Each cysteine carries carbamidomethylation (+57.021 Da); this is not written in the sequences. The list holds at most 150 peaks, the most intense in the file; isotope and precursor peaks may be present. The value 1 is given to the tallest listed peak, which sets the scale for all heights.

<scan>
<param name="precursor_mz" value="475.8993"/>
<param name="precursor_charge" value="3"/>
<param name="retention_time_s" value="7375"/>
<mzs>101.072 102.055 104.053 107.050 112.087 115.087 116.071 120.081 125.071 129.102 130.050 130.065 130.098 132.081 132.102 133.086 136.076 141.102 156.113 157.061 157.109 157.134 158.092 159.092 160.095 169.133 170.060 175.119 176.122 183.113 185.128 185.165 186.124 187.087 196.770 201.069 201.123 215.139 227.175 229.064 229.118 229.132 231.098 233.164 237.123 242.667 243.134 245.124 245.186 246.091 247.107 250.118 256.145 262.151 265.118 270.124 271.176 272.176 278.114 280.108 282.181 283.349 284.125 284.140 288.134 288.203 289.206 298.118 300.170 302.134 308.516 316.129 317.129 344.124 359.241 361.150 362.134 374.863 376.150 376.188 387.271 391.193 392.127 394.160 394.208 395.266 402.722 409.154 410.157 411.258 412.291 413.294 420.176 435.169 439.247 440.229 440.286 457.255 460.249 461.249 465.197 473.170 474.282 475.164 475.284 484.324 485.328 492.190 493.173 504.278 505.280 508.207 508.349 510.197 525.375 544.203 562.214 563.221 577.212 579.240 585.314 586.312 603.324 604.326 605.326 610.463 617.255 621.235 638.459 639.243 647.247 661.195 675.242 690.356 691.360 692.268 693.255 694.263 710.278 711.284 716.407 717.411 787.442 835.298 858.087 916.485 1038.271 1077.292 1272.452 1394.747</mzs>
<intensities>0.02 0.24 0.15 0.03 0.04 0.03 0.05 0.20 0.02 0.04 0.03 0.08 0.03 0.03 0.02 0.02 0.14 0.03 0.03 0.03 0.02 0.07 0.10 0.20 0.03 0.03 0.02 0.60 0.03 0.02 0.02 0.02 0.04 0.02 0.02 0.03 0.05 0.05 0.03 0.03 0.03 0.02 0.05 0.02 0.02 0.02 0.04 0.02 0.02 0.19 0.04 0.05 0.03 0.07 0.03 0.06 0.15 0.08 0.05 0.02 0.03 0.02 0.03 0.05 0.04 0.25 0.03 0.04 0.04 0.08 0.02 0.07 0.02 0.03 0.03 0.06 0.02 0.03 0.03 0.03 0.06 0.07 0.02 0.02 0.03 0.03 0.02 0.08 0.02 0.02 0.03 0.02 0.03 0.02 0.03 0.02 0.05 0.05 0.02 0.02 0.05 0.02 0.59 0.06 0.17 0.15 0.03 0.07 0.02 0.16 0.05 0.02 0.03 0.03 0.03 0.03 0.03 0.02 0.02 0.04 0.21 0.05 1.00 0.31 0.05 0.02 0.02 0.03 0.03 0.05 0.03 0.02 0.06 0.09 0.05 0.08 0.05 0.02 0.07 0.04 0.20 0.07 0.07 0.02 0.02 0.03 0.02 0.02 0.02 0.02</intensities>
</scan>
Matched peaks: {"102.055": "imm E", "104.053": "imm M", "112.087": "imm R-NH3", "136.076": "imm Y", "157.109": "y1-H2O", "157.134": "internal AI-CO", "158.092": "y1-NH3", "159.092": "imm W", "160.095": "imm W isotope", "175.119": "y1", "176.122": "y1 isotope", "185.128": "internal AI", "215.139": "internal IE-CO", "229.064": "b2-NH3", "229.132": "y3-NH3++", "231.098": "internal TE", "237.123": "internal YT-CO", "243.134": "internal IE", "246.091": "b2", "247.107": "internal YT-H2O", "250.118": "internal NY-CO", "265.118": "internal YT", "271.176": "y2-NH3", "272.176": "internal WL-CO", "278.114": "internal NY", "284.125": "internal TEA-H2O", "288.134": "internal EW-CO", "288.203": "y2", "289.206": "y2 isotope", "298.118": "internal EW-H2O", "300.170": "internal WL", "302.134": "internal TEA", "316.129": "internal EW", "317.129": "internal EW isotope", "376.150": "internal YTE-H2O", "392.127": "b3-NH3", "394.160": "internal YTE", "409.154": "b3", "410.157": "b3 isotope", "457.255": "y3-NH3", "465.197": "internal YTEA", "474.282": "y3", "475.284": "y3 isotope", "492.190": "b4-H2O", "493.173": "b4-NH3", "508.207": "internal NYTE", "510.197": "b4", "585.314": "y4-H2O", "586.312": "y4-H2O isotope", "603.324": "y4", "604.326": "y4 isotope", "605.326": "y4 2nd isotope", "621.235": "b5-H2O", "639.243": "b5", "692.268": "b6-H2O", "693.255": "b6-NH3", "694.263": "b6-NH3 isotope", "710.278": "b6", "711.284": "b6 isotope", "716.407": "y5", "717.411": "y5 isotope", "787.442": "y6", "916.485": "y7"}
Putative IDs:
* MNYTEAIEWLR - 0.99
Modified residues: none; Calculated mass: 1424.6758 Da; Precursor error: +0.2 ppm; Bonds covered: 9 of 10; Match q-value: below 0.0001; Species: Dicentrarchus labrax

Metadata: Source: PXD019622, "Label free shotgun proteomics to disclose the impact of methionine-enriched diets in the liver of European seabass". The material is from Dicentrarchus labrax. Sample details: material: liver; time: 85 days of feeding. Peptides were generated by digestion with trypsin. Spectra were acquired on Q Exactive.